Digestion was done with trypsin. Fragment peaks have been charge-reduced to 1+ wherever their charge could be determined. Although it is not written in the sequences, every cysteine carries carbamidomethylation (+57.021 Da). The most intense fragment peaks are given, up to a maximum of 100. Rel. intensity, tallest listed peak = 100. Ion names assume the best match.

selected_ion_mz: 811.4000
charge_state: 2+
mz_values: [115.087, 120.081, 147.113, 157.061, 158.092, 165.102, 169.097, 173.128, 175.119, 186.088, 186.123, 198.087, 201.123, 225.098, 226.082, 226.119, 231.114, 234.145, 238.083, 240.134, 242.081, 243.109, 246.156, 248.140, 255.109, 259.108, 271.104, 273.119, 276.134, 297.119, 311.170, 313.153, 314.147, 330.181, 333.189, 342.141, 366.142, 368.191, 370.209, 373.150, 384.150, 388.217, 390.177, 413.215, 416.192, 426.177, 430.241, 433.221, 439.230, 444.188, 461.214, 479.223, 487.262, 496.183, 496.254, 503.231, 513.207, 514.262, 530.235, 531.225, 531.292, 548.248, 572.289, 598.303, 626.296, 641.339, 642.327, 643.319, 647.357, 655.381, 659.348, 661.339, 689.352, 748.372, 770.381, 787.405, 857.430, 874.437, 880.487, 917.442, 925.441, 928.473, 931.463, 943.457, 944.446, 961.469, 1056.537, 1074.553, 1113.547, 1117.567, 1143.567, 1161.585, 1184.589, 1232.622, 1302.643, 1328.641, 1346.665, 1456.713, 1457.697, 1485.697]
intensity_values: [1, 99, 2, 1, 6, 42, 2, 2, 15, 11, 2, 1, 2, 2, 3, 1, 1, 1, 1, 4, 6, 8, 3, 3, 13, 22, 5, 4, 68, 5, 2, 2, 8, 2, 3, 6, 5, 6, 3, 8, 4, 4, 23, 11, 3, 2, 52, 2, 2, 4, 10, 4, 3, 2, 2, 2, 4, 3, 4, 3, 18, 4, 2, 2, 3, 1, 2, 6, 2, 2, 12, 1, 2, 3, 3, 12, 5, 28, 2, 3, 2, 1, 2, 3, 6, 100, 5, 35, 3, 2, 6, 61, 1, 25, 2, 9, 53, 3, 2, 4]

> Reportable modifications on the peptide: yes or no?
No, none to report.

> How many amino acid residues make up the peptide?
The peptide is 15 residues long.

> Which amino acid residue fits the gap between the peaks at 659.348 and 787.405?
Observed difference: 128.057. Matching residue: glutamine (Q). Residue mass: 128.059.

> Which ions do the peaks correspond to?
- y1, 175.119
- y2, 246.156
- y3, 333.189
- y4, 430.241
- y5, 531.292
- y6, 659.348
- y7, 787.405
- y8, 874.437
- y9, 961.469
- y10, 1074.553
- y11, 1161.585
- y12, 1232.622
- y13, 1346.665
- b2, 276.134
- b3, 390.177
- b4, 461.214
- b5, 548.248
- y1-NH3, 158.092
- y4-NH3, 413.215
- y5-NH3, 514.262
- y6-H2O, 641.339
- y7-NH3, 770.381
- y9-H2O, 943.457
- y9-NH3, 944.446
- y10-H2O, 1056.537
- y11-H2O, 1143.567
- y11-H2O^2, 572.289
- y14-H2O, 1456.713
- y14-NH3, 1457.697
- b2-NH3, 259.108
- b3-NH3, 373.150
- b4-NH3, 444.188
- b5-H2O, 530.235
- b5-NH3, 531.225
- b6-H2O, 643.319
- a2, 248.140
- a4, 433.221
- internal-SI-CO, 173.128
- internal-NA, 186.088
- internal-SI, 201.123
- internal-QN, 243.109
- internal-NAS-H2O, 255.109
- internal-NAS, 273.119
- internal-QNA, 314.147
- Imm-F, 120.081

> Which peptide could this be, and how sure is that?
FQNASISSQQTPSAR 0.99